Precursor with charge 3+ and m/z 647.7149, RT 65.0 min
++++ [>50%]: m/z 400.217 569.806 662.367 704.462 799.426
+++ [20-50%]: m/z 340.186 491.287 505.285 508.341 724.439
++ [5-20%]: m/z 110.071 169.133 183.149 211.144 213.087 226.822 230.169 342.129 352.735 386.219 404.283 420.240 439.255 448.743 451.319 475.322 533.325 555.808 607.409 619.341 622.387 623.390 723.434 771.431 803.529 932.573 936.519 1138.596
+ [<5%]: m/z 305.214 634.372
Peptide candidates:
  (tmtpro)-DLEHPIEVPVGK(tmtpro) 99%
PTMs: a TMTpro tag on the N-terminus and a TMTpro tag on K12; Chemical formula: C76[13C]14H147N17[15N]4O25; Monoisotopic mass: 1940.1228 Da; Share of listed intensity explained: 76%; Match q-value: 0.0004
Identified fragments: 110.071 is immonium H; 183.149 is int. PI-CO; 211.144 is int. PI; 305.214 is tag ion; 340.186 is int. PIE; 352.735 is y4++; 400.217 is b4++; 420.240 is b1; 439.255 is int. PIEV; 448.743 is b5++; 451.319 is y1; 505.285 is b6++; 508.341 is y2; 533.325 is b2; 569.806 is b7++; 607.409 is y3; 619.341 is b8++; 634.372 is a3; 662.367 is b3; 704.462 is y4; 771.431 is a4; 799.426 is b4; 803.529 is y5; 932.573 is y6; 1138.596 is b7

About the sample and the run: The peptides result from digestion with trypsin. The instrument used was Orbitrap Fusion Lumos.